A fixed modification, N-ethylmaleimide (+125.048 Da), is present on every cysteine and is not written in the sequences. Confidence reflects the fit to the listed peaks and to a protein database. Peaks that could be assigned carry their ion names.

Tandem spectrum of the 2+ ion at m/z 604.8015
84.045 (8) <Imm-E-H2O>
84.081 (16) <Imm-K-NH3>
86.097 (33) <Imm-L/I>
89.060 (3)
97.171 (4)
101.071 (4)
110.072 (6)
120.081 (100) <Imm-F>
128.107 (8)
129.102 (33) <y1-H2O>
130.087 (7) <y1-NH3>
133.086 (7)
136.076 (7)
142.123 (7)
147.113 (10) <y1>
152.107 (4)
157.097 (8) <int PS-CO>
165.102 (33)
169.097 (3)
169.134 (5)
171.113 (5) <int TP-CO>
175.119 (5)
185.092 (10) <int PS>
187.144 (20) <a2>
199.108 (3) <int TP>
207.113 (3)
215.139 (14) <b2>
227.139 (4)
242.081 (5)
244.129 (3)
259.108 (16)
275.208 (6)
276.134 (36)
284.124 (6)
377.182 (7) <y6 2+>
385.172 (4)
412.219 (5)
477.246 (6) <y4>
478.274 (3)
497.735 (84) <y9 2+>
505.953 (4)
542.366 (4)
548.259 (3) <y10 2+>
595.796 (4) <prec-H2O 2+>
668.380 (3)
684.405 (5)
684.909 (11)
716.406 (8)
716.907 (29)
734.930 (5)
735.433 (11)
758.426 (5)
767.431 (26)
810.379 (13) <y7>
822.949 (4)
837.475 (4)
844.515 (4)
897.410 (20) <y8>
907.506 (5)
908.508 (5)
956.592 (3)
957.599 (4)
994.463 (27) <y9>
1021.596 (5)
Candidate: LTPSGFEWGSK
Match probability: 99%
Mods: none
Cleavages seen: 7 of 10
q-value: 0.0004
Measured neutral mass: 1207.588 Da
Order not fixed by the main ion series: F6-E7, W8-S10

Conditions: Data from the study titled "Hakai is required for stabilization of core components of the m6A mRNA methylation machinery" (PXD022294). Sample from Drosophila melanogaster. The sample: strain: S2R+; material: cells; genotype: control knockdown (lacZ dsRNA). Protein cleavage by trypsin. Spectra were recorded on Q Exactive Plus using HCD fragmentation.